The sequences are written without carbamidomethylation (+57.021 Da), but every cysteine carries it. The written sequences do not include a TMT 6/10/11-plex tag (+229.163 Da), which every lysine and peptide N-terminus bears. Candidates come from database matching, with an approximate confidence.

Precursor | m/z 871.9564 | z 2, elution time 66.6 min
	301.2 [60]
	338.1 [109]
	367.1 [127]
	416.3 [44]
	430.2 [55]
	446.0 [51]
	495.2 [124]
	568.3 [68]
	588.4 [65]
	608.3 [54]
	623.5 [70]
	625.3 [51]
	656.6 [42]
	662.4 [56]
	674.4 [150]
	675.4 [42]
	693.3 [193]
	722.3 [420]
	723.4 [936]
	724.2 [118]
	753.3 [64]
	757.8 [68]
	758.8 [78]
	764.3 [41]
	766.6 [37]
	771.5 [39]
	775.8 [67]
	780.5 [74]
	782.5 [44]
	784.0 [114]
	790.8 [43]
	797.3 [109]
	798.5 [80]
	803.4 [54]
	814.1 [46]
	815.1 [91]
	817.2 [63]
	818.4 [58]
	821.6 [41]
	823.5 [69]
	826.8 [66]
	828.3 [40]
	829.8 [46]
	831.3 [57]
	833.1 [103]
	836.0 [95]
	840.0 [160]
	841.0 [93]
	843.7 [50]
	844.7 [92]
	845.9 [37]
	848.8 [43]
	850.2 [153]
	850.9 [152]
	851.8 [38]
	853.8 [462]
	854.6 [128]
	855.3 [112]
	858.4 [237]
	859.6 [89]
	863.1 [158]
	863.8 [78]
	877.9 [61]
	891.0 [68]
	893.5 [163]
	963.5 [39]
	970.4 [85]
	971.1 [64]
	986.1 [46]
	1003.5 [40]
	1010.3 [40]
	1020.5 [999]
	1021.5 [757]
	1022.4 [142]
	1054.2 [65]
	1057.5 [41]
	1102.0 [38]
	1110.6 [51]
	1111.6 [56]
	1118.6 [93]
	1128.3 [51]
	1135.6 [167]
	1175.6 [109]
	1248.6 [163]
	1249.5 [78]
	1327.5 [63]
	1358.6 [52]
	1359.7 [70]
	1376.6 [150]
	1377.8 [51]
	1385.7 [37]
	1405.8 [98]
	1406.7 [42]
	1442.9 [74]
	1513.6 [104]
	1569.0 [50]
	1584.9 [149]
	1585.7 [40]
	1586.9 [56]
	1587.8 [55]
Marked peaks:
338.1: y2
367.1: b1
495.2: b2
608.3: b3
625.3: y5
722.3: y6
723.4: b4
724.2: b4 M+1
780.5: b5
863.1: p-H2O^2
893.5: b6
963.5: y8
1020.5: y9
1118.6: b8
1135.6: y10
1175.6: b9
1248.6: y11
1249.5: y11 M+1
1358.6: y12-H2O
1359.7: y12-NH3
1376.6: y12
1405.8: b11
1406.7: b11 M+1
Match: HQLDGLQPGTEYR - very strong
PTMs: only the fixed ones
Formula: C73[13C]4H120N21[15N]O24
Theoretical neutral mass: 1741.8950 Da
Precursor mass error: +1.8 ppm
Matched intensity: 40%
Cleavages seen: 10 of 12

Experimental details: Source species: Mus musculus. Protein digestion was performed with trypsin. Precursors were fragmented using CID; instrument: Orbitrap Fusion Lumos. The fragment scans are low resolution (about ±0.5 m/z).